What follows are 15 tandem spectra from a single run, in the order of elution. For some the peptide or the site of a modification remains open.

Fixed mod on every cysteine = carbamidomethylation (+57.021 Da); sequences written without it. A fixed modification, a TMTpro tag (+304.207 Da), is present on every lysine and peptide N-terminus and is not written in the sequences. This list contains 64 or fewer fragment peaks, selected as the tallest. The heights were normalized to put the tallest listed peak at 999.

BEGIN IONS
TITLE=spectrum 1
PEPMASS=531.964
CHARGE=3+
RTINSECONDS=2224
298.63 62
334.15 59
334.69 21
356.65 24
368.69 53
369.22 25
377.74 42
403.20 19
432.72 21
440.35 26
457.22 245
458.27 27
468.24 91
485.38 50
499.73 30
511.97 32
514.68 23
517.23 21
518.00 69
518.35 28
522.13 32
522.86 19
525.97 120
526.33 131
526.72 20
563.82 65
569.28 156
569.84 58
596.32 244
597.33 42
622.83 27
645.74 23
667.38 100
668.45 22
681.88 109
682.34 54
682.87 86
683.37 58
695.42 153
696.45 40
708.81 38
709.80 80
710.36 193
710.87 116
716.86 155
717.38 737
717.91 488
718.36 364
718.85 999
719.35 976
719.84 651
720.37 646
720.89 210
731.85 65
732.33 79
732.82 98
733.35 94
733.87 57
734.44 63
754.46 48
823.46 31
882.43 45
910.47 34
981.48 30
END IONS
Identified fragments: y6++ at 356.65 | y4+ at 457.22 | y4+ isotope at 458.27 | b1+ at 468.24 | y9++ at 499.73 | precursor-H2O+++ at 526.33 | y10++ at 563.82 | b7++ at 569.28 | b2+ at 596.32 | b2+ isotope at 597.33 | b3+ at 667.38 | b3+ isotope at 668.45 | b9++ at 681.88 | y6-NH3+ at 695.42 | y6-NH3+ isotope at 696.45 | b10++ at 710.36 | b4+ at 754.46 | b5+ at 882.43 | b6+ at 981.48
Interpretation: YQASQVRPQGR, 0.90
Modified residues: only the fixed ones | Elemental formula: C62[13C]7H113N21[15N]2O20 | Calculated mass: 1592.8708 Da | Matched intensity: 20% | Neutral mass: 1592.870 Da

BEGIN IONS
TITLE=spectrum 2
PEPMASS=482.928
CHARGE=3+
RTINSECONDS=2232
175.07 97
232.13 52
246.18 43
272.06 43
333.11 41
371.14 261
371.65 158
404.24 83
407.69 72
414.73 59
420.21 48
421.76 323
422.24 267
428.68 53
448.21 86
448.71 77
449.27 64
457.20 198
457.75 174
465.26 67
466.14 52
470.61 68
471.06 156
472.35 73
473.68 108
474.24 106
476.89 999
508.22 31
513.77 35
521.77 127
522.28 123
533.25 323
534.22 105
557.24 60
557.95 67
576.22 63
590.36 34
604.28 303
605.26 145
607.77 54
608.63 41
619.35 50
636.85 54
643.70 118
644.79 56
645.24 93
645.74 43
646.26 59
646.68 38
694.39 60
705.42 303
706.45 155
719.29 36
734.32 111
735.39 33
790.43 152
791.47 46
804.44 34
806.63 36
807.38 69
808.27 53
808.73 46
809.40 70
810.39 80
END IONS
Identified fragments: nothing assigned
Interpretation: no peptide assigned
Neutral mass: 1445.762 Da

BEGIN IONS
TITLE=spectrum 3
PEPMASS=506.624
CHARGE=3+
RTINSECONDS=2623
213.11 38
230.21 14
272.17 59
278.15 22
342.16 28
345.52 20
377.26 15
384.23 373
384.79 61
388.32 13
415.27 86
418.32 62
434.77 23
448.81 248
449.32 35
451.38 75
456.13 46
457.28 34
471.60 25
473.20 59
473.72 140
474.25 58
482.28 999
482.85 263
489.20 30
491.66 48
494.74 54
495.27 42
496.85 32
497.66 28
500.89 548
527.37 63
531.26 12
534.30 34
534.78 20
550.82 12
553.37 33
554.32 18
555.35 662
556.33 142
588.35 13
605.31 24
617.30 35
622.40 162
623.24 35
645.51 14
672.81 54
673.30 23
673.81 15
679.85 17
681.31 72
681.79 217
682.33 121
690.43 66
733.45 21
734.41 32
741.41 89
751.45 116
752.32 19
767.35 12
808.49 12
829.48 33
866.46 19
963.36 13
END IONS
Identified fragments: nothing assigned
Interpretation: no confident match
Neutral mass: 1516.850 Da

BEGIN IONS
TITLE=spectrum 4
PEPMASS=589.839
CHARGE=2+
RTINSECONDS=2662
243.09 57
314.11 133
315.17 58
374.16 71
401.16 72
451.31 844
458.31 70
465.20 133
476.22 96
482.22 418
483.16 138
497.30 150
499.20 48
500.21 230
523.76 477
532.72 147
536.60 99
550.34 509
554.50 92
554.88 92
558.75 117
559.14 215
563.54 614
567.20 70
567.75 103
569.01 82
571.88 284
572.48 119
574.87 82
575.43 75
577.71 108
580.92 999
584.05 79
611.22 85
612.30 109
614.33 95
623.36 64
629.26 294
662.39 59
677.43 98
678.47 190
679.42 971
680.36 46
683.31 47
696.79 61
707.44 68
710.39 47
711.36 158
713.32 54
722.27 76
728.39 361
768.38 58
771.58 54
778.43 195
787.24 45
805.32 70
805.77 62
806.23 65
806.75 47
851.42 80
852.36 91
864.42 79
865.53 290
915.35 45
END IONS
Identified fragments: nothing assigned
Interpretation: unassigned
Neutral mass: 1177.663 Da

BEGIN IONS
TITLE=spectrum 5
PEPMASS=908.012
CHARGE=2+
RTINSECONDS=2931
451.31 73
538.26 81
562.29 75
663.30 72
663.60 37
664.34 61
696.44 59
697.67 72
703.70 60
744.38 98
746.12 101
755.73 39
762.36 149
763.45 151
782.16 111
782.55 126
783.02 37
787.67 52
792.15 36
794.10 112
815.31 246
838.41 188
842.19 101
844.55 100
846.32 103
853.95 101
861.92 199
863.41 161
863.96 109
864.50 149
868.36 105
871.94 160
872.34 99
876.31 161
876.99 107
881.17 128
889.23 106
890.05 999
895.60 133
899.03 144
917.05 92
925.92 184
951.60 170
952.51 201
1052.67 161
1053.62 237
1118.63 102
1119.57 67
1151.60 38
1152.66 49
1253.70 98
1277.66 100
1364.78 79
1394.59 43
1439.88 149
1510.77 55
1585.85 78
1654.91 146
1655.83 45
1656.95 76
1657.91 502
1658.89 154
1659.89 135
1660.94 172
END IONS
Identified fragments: nothing assigned
Interpretation: no peptide assigned
Neutral mass: 1814.009 Da

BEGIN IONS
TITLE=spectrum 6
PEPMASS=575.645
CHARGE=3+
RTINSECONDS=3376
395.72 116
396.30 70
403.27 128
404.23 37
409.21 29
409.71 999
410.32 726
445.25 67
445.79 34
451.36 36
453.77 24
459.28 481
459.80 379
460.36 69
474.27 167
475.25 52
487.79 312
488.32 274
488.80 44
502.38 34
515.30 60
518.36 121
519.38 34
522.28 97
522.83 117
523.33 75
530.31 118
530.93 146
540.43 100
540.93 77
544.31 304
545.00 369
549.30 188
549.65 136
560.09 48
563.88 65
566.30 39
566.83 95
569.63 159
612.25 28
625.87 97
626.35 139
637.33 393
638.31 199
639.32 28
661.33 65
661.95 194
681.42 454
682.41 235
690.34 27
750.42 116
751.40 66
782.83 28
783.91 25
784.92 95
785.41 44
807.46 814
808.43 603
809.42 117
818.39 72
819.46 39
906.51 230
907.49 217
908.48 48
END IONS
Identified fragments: nothing assigned
Interpretation: unidentified
Neutral mass: 1723.913 Da

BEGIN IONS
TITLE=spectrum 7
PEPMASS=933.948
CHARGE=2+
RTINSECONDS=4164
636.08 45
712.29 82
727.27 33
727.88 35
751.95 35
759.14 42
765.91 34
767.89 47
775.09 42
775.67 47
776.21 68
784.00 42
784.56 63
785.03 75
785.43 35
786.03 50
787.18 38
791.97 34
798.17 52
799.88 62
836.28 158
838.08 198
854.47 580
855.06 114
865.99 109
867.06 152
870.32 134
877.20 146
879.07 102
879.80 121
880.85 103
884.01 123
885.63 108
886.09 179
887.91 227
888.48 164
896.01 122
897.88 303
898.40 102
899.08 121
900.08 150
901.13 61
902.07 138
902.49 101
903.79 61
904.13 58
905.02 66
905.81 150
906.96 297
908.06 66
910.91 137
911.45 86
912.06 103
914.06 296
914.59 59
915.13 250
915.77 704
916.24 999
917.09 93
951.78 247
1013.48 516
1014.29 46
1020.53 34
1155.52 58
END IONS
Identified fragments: nothing assigned
Interpretation: no reliable match
Neutral mass: 1865.881 Da

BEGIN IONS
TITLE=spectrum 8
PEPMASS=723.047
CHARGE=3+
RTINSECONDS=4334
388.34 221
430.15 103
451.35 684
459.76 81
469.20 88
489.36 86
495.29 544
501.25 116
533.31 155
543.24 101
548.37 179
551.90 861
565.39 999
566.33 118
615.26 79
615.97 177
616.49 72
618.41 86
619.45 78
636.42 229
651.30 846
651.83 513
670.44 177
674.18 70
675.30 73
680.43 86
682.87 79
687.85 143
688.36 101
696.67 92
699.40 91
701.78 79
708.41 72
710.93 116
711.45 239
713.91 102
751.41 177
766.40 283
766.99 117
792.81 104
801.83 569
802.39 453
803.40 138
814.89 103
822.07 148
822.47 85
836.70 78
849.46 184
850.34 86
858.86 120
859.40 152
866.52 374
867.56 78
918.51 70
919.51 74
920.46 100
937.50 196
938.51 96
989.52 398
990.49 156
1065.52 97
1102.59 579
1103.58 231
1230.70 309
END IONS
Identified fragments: nothing assigned
Interpretation: unassigned
Neutral mass: 2166.119 Da

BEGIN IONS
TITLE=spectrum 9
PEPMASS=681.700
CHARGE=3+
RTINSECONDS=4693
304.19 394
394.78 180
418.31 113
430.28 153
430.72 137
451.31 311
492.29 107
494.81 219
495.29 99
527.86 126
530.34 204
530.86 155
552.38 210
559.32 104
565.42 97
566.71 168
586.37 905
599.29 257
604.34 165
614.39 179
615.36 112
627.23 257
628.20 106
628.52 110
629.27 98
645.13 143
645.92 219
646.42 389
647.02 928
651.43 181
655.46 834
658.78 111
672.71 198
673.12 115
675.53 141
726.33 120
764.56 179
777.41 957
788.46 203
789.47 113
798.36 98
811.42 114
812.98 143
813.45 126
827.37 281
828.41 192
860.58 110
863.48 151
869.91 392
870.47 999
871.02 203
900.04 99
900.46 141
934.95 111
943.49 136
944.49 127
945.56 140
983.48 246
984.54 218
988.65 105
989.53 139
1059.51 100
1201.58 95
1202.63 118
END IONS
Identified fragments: nothing assigned
Interpretation: unassigned
Neutral mass: 2042.078 Da

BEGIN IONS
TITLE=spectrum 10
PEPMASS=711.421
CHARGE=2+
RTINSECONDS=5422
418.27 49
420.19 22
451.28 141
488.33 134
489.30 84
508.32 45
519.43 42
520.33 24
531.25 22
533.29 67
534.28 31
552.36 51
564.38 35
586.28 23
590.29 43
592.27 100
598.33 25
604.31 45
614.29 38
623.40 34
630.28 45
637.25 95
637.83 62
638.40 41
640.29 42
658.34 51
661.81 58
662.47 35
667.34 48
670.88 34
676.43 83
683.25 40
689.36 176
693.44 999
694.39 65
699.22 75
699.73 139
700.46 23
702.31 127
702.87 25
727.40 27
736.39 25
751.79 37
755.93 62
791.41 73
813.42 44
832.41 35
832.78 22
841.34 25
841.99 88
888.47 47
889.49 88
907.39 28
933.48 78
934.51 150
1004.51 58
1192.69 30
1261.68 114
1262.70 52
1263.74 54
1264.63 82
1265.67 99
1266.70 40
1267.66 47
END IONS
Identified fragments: nothing assigned
Interpretation: no peptide assigned
Neutral mass: 1420.827 Da

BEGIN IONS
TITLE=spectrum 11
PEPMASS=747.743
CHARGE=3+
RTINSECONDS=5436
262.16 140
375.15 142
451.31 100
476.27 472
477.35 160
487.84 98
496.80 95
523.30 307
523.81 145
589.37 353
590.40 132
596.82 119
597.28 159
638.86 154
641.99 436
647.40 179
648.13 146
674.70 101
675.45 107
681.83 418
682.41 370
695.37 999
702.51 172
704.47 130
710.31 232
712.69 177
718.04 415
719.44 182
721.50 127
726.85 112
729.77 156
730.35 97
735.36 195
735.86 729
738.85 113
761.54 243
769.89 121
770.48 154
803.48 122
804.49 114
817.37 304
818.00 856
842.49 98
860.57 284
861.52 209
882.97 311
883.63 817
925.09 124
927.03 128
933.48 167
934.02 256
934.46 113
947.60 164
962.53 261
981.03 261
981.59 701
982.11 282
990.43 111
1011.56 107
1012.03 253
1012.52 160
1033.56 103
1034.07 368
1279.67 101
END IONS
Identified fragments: nothing assigned
Interpretation: not identified
Neutral mass: 2240.207 Da

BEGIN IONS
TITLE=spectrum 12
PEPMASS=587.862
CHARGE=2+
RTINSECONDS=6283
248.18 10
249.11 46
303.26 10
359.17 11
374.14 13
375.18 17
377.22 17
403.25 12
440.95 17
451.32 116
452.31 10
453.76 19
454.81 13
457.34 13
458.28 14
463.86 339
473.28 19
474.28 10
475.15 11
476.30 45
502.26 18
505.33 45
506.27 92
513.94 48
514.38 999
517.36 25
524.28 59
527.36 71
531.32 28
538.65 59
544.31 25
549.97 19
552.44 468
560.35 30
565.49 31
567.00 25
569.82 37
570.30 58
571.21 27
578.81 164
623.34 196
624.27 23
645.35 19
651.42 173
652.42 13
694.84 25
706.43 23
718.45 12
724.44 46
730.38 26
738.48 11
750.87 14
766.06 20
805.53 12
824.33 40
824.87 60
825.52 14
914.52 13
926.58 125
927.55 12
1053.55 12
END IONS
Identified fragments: nothing assigned
Interpretation: no confident match
Neutral mass: 1173.709 Da

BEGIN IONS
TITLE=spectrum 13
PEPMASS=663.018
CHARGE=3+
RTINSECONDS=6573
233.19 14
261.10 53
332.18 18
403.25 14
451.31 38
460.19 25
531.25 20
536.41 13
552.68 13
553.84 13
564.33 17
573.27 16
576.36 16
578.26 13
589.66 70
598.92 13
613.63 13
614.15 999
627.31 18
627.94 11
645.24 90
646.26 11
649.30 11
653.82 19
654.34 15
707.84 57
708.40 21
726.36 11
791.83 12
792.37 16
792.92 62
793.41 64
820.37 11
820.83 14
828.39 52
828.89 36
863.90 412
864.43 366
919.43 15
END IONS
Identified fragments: nothing assigned
Interpretation: unidentified
Neutral mass: 1986.032 Da

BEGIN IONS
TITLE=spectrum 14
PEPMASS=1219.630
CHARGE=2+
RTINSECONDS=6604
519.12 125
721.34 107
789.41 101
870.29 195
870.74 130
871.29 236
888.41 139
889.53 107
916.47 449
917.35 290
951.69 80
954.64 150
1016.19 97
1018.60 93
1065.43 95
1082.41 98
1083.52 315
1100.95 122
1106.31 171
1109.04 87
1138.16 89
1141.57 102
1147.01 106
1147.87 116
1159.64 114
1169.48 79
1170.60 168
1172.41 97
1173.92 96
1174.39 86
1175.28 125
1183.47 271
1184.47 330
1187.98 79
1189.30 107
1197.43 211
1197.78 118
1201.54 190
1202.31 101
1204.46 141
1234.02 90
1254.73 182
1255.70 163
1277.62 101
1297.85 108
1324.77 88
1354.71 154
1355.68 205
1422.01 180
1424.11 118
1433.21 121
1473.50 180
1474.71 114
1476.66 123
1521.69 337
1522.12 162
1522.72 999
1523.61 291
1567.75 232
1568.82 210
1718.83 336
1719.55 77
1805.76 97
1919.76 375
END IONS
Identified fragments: nothing assigned
Interpretation: no peptide assigned
Neutral mass: 2437.245 Da

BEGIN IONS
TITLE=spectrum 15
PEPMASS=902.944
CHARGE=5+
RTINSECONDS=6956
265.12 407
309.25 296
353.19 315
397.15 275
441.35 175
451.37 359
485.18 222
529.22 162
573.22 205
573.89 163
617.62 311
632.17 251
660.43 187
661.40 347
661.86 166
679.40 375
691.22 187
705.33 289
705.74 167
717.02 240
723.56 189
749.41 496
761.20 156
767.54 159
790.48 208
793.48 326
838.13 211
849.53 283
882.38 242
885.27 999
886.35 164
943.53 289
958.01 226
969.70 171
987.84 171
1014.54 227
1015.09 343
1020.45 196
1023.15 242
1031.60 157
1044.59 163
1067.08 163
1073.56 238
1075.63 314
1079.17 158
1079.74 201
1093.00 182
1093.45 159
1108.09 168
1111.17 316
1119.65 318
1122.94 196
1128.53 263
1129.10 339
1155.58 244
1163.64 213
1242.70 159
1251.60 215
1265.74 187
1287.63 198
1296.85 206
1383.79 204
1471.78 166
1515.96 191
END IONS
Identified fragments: nothing assigned
Interpretation: unidentified
Neutral mass: 4509.684 Da

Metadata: The specimen is from Streptomyces formicae. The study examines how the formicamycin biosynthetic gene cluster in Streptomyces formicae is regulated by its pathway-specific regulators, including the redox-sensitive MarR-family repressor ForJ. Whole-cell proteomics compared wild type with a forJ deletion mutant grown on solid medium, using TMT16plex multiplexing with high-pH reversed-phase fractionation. Recorded for this sample: material: whole-cell biomass; medium: SFM agar; time: 5 days growth. Digestion: trypsin. Data were collected with CID fragmentation on Orbitrap Eclipse. Fragment masses are of low resolution, good to about 0.5 m/z.